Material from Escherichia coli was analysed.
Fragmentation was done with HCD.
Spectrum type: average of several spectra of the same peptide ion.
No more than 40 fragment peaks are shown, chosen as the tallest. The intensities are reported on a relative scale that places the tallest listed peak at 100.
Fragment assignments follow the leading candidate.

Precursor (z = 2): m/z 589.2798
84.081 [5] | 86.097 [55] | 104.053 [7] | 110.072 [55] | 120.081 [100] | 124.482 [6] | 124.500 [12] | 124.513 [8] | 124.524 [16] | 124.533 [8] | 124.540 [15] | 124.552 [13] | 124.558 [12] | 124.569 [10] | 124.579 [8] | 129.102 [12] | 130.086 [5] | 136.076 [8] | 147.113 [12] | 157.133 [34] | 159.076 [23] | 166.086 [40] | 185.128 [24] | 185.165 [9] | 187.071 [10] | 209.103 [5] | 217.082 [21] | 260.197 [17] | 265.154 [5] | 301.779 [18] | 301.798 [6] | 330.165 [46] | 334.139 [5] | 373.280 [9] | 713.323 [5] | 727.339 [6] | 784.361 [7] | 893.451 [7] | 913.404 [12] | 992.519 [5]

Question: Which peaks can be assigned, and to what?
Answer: 166.086 -> y1+ +F, 265.154 -> y2+ +V, 187.071 -> b2+ +DA, 334.139 -> b3+ +F, 713.323 -> b6+ +LEH, 784.361 -> b7+ +A, 913.404 -> b8+ +E, 159.076 -> a2+, 209.103 -> int(HA), 86.097 -> immonium L/I, 110.072 -> immonium H, 120.081 -> immonium F

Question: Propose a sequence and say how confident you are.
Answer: DAFLEHAEVF
Assignment confidence: 0.99
Also possible: -

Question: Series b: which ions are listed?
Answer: b2, b3, b6, b7 and b8.

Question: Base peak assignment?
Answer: Ion immonium F is the peak at m/z 120.081: the immonium ion of phenylalanine.

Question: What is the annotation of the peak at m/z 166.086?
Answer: m/z: 166.086 | Ion: y1+ | Description: the last residue (F), charge 1+

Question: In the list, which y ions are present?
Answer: y1 and y2.